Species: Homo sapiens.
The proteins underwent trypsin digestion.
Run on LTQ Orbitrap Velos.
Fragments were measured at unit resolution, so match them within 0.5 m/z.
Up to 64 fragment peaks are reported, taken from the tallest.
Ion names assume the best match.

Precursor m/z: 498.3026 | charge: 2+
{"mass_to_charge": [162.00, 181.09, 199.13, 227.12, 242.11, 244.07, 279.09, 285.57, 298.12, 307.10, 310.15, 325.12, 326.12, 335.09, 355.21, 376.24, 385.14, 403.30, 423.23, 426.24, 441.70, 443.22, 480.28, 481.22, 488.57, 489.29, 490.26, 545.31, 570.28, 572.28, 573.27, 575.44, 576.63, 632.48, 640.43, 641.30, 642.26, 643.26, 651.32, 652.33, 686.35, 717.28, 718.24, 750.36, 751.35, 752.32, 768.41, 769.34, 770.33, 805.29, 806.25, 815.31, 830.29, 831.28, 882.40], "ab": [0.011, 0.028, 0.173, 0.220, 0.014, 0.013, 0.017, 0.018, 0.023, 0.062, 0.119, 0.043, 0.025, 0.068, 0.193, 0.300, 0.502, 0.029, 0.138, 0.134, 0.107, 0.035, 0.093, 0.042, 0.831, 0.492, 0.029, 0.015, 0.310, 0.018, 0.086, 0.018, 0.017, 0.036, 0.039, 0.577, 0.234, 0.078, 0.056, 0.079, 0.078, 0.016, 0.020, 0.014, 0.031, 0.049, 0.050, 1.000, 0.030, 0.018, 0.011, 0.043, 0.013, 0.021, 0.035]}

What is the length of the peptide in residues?
Residues: 8.

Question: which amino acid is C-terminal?
Arginine, symbol R.

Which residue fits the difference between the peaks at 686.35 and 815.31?
It works out to 128.96, which fits glutamate (E) (residue mass 129.04).

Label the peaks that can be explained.
y1 (181.09), a2 (199.13), b2 (227.12), y2 (310.15), b3 (355.21), y6-H2O^2 (376.24), y6^2 (385.14), y3 (423.23), b4 (426.24), y7^2 (441.70), parent-H2O^2 (489.29), y4 (570.28), b5 (573.27), y5 (641.30), y5+i (642.26), b6 (686.35), y6-H2O (751.35), y6-NH3 (752.32), y6 (769.34), y6+i (770.33), b7 (815.31), y7 (882.40)

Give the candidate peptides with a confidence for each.
LLQAFLER(+6.02) (very high)

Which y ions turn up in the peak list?
y1, y2, y3, y4, y5, y6 and y7.